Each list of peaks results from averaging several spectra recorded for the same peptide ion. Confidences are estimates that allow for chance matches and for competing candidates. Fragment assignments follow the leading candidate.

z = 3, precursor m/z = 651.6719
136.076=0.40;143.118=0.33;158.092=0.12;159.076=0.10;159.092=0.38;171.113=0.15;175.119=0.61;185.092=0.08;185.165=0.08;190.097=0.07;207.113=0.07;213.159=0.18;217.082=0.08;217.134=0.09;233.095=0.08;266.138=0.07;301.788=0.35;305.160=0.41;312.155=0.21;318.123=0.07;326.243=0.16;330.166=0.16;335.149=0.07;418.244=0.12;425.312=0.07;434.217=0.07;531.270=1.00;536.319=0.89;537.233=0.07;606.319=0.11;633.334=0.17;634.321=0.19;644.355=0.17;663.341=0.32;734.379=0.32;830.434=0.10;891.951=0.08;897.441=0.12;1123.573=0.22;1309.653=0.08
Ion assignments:
| m/z | ion |
|---|---|
| 175.119 | y1 |
| 335.149 | y2 |
| 434.217 | y3 |
| 531.270 | y4 |
| 266.138 | y4(2+) |
| 644.355 | y5 |
| 830.434 | y6 |
| 891.951 | y14(2+) |
| 171.113 | b2 |
| 1123.573 | b10 |
| 1309.653 | b11 |
| 158.092 | y1-NH3 |
| 318.123 | y2-NH3 |
| 143.118 | a2 |
| 159.092 | imm. W |
Candidates, best first:
* GLAQERPLEEWLPVC[Carbamidomethyl]R (0.90)
Mods: carbamidomethylation on C15; Molecular formula: C86H137N25O25S; Calculated monoisotopic mass: 1951.9938 Da; Matched intensity: 42%; Cleavages seen: 7 of 15; Protein match: RecBCD enzyme subunit RecC (recC, P07648); Residues the ladder does not order: G1-L2, A3-E10

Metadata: Taxon: Escherichia coli. Fragmentation was done with HCD.